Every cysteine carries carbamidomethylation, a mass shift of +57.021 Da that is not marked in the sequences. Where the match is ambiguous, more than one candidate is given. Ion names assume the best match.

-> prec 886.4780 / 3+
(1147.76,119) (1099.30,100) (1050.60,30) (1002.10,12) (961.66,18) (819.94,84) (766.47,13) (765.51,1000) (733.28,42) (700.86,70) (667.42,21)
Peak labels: 667.42 = y11^2+ | 700.86 = y18^3+ | 765.51 = y20^3+ | 819.94 = y21^3+ | 961.66 = y8 | 1050.60 = y18^2+ | 1099.30 = y19^2+ | 1147.76 = y20^2+
Candidate: SLYPPPPPPQHLQMLPLQLSTFR (good)
Molecular formula: C125H193N31O31S
Calculated mass: 2656.4199 Da
Intensity explained: 96%
Bonds covered: 6 of 22
Order not fixed by the main ion series: S1-L2, P6-L12, Q13-L15, P16-R23

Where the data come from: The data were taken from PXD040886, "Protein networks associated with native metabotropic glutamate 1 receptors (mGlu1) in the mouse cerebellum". In terms of species, the sample is from Mus musculus. Digestion enzyme: trypsin. Fragment spectra were generated by CID and measured on LTQ Orbitrap. Expect fragment mass errors of up to 0.5 m/z.